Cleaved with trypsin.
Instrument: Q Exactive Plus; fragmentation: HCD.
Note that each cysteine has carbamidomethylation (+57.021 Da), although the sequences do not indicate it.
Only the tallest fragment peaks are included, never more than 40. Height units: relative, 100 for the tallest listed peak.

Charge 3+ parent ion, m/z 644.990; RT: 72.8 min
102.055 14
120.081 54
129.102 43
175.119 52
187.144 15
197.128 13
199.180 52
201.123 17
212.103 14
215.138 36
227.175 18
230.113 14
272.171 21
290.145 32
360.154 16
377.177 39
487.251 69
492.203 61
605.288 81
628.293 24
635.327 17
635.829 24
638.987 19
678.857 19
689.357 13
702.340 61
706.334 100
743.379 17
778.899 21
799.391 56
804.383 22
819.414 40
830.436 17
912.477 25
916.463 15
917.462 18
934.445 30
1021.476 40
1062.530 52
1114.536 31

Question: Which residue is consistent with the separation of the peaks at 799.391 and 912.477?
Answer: Between the peaks lies a gap of 113.086, matching leucine or isoleucine (L/I), for which the residue mass is 113.084.

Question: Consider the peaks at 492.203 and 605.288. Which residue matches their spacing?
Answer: Observed difference: 113.085. Matching residue: leucine or isoleucine (L/I). Residue mass: 113.084.

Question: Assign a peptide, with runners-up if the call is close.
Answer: KSDGVPTGGLSDLTLDSDR (very high, 99%)

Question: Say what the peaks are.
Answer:
175.119 → y1
187.144 → int LT-CO
197.128 → int VP
201.123 → int LS
215.138 → int LT
290.145 → y2
360.154 → y3-NH3
377.177 → y3
487.251 → b5
492.203 → y4
605.288 → y5
638.987 → p-H2O+++
706.334 → y6
778.899 → b16++
799.391 → b9
819.414 → y7
912.477 → b10
934.445 → y8
1021.476 → y9
1114.536 → b12